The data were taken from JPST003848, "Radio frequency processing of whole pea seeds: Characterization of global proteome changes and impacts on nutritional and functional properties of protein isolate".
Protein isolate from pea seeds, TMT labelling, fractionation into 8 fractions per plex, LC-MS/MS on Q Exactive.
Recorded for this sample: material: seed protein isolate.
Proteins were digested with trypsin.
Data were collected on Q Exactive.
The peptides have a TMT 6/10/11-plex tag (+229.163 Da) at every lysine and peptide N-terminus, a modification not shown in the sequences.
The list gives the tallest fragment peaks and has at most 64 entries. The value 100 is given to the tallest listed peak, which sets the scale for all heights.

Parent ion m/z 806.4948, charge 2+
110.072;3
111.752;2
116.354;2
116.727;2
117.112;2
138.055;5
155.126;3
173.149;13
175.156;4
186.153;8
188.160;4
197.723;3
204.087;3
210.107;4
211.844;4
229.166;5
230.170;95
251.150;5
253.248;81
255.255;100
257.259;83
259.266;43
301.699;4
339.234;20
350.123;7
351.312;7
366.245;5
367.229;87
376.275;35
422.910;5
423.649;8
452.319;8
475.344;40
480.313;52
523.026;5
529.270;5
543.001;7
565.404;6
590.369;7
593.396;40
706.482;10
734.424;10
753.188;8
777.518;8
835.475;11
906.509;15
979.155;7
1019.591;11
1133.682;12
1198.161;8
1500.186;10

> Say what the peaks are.
y1 at 376.275; y2 at 475.344; y3 at 590.369; y5 at 734.424; y6 at 835.475; y7 at 906.509; y8 at 1019.591; b1 at 367.229; b2 at 480.313; b3 at 593.396; b4 at 706.482; b5 at 777.518; a1 at 339.234; a2 at 452.319; a3 at 565.404; imm H at 110.072; tag ion at 230.170

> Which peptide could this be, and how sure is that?
HIIIATGSDVK, 99%

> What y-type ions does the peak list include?
y1, y2, y3, y5, y6, y7 and y8.